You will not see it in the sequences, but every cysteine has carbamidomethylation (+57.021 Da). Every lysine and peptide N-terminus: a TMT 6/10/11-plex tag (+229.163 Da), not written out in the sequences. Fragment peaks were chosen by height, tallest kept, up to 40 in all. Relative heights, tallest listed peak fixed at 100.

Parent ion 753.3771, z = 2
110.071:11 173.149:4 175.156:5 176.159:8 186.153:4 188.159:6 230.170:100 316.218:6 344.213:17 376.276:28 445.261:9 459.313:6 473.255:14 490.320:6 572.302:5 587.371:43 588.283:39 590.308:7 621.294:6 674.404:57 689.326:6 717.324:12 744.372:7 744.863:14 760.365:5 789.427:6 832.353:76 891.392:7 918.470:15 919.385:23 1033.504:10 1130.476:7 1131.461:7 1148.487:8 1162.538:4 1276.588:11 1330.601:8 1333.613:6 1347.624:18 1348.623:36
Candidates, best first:
- NEDEDSPNK [0.99]
Modifications: only the fixed ones
Chemical formula: C56[13C]8H102N14[15N]2O25
Monoisotopic mass: 1504.7411 Da
Error: -1.0 ppm
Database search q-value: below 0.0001
Organism: Homo sapiens
Neutral mass: 1504.740 Da
Order not fixed by the main ion series: none
Matched peaks:
110.071 11 none
173.149 4 none
175.156 5 none
176.159 8 none
186.153 4 none
188.159 6 none
230.170 100 cleaved tag
316.218 6 a1
344.213 17 b1
376.276 28 y1
445.261 9 a2
459.313 6 none
473.255 14 b2
490.320 6 y2
572.302 5 none
587.371 43 y3
588.283 39 b3
590.308 7 none
621.294 6 none
674.404 57 y4
689.326 6 a4
717.324 12 b4
744.372 7 prec-H2O^2
744.863 14 prec-NH3^2
760.365 5 none
789.427 6 y5
832.353 76 b5
891.392 7 a6
918.470 15 y6
919.385 23 b6
1033.504 10 y7
1130.476 7 b8
1131.461 7 none
1148.487 8 none
1162.538 4 y8
1276.588 11 none
1330.601 8 none
1333.613 6 none
1347.624 18 none
1348.623 36 none

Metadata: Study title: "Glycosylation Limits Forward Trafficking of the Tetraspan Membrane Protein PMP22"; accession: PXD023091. This sample is of Homo sapiens origin. Sample conditions: strain: HEK293; material: cell lysate; treatment: anti-myc co-immunoprecipitation (PMP22 bait); extract: anti-myc immunoprecipitate; method: TMT 6-plex, MudPIT LC-MS/MS. Enzyme used for proteolysis: trypsin. Fragmentation method: HCD.